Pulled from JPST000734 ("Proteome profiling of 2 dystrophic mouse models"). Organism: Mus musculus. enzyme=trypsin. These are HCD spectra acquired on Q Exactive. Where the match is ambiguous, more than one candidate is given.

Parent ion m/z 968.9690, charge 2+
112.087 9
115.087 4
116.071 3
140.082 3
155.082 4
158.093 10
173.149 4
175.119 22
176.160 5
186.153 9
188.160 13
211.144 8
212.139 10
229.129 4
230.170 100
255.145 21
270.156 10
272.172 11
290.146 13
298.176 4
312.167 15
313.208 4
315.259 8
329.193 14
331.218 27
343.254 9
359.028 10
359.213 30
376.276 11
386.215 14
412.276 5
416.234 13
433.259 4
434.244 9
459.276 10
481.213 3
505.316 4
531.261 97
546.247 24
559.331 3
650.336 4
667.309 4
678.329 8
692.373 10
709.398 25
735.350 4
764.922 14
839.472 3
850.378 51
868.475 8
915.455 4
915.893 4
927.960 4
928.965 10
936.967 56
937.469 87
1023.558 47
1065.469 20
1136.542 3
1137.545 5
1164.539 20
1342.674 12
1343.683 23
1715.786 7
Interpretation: (tmt)-EGDFGN(deam)GTGVPLSM(ox)GPR 70% / (tmt)-EGDFGN(deam)GTGVP(ox)LSMGPR 30%
Source protein: Immunoglobulin-like and fibronectin type III domain-containing protein 1 (Igfn1, Q3KNY0)
Species: Mus musculus
Precursor neutral mass: 1935.923 Da
Annotated peaks, assuming the first: y1 +R 175.119; y2 +P 272.172; y3 +G 329.193; b1 +(tmt)-E 359.213; b2 +G 416.234; b3 +D 531.261; b4 +F 678.329; b5 +G 735.350; b6 +N(deam) 850.378; b9 +GTG 1065.469; b10 +V 1164.539; y1-NH3 158.093; y2-NH3 255.145; y3-NH3 312.167; y7-CH4SO 709.398; y11-CH4SO 1023.558; y14-CH4SO 1342.674; a1 331.218; a4 650.336; a10 1136.542; precursor-CH4SO^2 936.967; internal PLS 298.176; Imm-R-NH3 112.087; intact tag 230.170; precursor-CH4SO^2 M+1 937.469; a10 M+1 1137.545